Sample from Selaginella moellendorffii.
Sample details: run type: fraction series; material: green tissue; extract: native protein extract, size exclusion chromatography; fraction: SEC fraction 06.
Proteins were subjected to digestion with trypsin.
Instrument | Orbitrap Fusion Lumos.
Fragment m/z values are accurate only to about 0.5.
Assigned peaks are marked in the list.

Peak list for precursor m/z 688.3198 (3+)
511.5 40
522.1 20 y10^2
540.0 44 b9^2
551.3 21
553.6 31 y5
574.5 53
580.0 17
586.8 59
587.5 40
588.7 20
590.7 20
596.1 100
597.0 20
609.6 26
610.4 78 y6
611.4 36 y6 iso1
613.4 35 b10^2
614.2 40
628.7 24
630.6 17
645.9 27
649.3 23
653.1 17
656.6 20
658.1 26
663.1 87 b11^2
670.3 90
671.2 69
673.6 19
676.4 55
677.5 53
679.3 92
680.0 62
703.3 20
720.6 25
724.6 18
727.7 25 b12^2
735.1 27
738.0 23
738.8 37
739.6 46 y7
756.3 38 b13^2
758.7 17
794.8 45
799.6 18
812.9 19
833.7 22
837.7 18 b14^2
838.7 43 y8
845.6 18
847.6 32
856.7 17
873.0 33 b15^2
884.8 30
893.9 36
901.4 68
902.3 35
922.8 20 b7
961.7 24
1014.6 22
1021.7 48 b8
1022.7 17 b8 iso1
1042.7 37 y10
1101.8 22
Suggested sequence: EQM(+15.99)EQFLVGFVEGYAGDK
P(correct): 90%
Modified residues: oxidation on M3; Precursor error: +1.1 ppm; Share of listed intensity explained: 29%; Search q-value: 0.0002; Neutral mass: 2061.938 Da; Order not shown by the fragments: E1-L7, G16-K18